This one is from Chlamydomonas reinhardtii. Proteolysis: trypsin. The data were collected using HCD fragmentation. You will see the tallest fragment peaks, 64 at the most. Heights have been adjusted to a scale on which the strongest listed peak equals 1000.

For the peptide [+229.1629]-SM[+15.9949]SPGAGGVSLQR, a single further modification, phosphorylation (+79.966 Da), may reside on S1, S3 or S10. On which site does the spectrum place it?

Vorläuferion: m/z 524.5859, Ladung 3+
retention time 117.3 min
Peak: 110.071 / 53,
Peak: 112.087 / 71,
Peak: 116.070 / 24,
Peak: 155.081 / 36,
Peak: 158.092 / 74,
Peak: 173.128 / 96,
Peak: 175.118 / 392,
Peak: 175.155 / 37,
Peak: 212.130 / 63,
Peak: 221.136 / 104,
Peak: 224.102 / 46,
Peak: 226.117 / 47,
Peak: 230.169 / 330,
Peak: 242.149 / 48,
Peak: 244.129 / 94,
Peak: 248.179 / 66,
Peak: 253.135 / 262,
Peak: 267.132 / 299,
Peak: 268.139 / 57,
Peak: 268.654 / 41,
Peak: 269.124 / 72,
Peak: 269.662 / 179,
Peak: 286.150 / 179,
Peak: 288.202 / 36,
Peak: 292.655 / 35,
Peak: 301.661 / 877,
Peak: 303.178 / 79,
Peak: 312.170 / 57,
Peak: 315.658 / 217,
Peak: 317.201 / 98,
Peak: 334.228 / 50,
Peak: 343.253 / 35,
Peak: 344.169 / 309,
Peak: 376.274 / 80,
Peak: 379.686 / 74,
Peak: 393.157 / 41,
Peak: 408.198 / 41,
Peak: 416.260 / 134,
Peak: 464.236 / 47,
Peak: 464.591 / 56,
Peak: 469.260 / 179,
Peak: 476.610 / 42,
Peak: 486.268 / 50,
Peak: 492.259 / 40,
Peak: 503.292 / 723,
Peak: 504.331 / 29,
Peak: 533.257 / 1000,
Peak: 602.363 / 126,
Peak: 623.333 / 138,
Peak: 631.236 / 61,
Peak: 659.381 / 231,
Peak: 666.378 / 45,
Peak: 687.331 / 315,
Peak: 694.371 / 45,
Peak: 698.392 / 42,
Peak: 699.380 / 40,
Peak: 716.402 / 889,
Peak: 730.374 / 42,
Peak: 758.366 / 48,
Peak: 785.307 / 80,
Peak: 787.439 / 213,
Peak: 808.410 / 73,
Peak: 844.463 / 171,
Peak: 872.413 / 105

b1 at 317.201 and b2 at 464.236: consistent with S3, not with S1. y4 at 503.292, y6 at 659.381 and y7 at 716.402: consistent with S3, not with S10. The modification resides on S3; written in full, [+229.1629]-SM[+15.9949]S[+79.9663]PGAGGVSLQR.

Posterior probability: 99%
Fragment ions: [(112.087, "Imm-R-NH3"), (155.081, "internal PG"), (158.092, "y1-NH3"), (175.118, "y1"), (226.117, "internal PGA"), (230.169, "cleaved tag"), (242.149, "internal LQ"), (244.129, "internal GVS"), (286.150, "y2-NH3"), (303.178, "y2"), (317.201, "b1"), (416.260, "y3"), (464.236, "b2"), (486.268, "y4-NH3"), (503.292, "y4"), (533.257, "b3-H3PO4"), (602.363, "y5"), (631.236, "b3"), (659.381, "y6"), (687.331, "b5-H3PO4"), (698.392, "y7-H2O"), (699.380, "y7-NH3"), (716.402, "y7"), (758.366, "b6-H3PO4"), (785.307, "b5"), (787.439, "y8"), (844.463, "y9"), (872.413, "b8-H3PO4")]